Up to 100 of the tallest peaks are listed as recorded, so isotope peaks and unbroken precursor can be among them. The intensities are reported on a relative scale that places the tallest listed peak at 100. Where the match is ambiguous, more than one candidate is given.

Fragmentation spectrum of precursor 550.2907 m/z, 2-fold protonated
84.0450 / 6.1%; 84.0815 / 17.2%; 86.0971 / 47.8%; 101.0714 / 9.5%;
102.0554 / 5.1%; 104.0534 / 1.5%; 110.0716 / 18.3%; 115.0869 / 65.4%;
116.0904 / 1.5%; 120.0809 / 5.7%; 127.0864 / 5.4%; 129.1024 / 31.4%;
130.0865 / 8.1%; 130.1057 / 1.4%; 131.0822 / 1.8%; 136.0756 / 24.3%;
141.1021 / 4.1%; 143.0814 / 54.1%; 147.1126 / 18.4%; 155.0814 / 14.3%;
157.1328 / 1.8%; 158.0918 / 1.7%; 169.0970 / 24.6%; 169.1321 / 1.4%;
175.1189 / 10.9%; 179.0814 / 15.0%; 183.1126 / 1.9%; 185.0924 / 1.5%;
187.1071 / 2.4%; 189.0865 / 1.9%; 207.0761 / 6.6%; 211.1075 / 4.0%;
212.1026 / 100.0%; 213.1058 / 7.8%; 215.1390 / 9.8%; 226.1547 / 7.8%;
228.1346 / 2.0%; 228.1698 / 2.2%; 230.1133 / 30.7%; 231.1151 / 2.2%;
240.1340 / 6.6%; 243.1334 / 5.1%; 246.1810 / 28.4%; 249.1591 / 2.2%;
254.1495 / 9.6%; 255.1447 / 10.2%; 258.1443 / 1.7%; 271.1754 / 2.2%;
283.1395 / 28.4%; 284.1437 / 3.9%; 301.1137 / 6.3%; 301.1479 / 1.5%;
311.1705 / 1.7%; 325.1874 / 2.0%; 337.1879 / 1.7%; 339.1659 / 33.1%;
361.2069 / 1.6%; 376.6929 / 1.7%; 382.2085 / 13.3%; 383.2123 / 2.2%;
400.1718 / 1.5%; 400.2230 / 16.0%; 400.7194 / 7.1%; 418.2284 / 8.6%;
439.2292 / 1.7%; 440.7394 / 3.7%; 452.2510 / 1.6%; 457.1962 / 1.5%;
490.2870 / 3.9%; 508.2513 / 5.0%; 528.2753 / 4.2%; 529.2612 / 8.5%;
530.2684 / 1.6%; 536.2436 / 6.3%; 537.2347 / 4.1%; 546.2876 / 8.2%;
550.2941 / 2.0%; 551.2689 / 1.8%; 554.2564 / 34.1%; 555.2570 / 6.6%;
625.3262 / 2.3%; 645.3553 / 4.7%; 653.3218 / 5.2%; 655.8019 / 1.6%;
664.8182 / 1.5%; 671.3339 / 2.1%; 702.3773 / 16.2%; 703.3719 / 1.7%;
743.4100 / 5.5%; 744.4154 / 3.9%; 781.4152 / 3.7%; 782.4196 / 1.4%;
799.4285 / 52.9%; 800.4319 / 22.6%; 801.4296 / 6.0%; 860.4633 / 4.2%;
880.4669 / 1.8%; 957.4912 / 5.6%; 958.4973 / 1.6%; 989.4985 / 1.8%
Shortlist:
#1 (+43.01)-VSAPGVQGDVK, probability 0.99
Theoretical neutral mass: 1098.5669 Da; From protein: Neuroblast differentiation-associated protein AHNAK (AHNAK, Q09666); Location: 520-530; Order not fixed by the main ion series: none
Fragment assignments: y1 +K at 147.1126 | y2 +V at 246.1810 | y3 +D at 361.2069 | y4 +G at 418.2284 | y5 +Q at 546.2876 | y6 +V at 645.3553 | y7 +G at 702.3773 | y8 +P at 799.4285 | y8++ at 400.2230 | y10 +SA at 957.4912 | b1 +(+43.01)-V at 143.0814 | b2 +S at 230.1133 | b3 +A at 301.1479 | y1-H2O at 129.1024 | y1-NH3 at 130.0865 | y2-H2O at 228.1698 | y5-H2O at 528.2753 | y5-NH3 at 529.2612 | y8-H2O at 781.4152 | b2-H2O at 212.1026 | b3-H2O at 283.1395 | a1 at 115.0869 | prec++ at 550.2941 | PG-CO internal at 127.0864 | AP-CO internal at 141.1021 | PG internal at 155.0814 | AP internal at 169.0970 | VQ internal at 228.1346 | PGV internal at 254.1495 | QGD internal at 301.1137 | APGV internal at 325.1874 | PGVQ internal at 382.2085 | PGVQG internal at 439.2292 | PGVQGD internal at 554.2564 | Imm-Q-NH3 at 84.0450 | Imm-K-NH3 at 84.0815 | Imm-Q at 101.0714 | a1 isotope at 116.0904 | y1-H2O isotope at 130.1057 | b2-H2O isotope at 213.1058 | b2 isotope at 231.1151 | b3-H2O isotope at 284.1437 | PGVQ internal isotope at 383.2123 | y5-NH3 isotope at 530.2684 | PGVQGD internal isotope at 555.2570 | y8-H2O isotope at 782.4196 | y8 isotope at 800.4319 | y8 2nd isotope at 801.4296 | y10 isotope at 958.4973

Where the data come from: Taxon: Homo sapiens. The sample: material: lung tissue; clinical group: adjacent non-tumor lung; method: label-free LC-MS/MS, Q Exactive, basic reversed-phase fractionation; fraction: bRPLC fraction 01. Proteins were subjected to digestion with trypsin. Fragmentation method: HCD.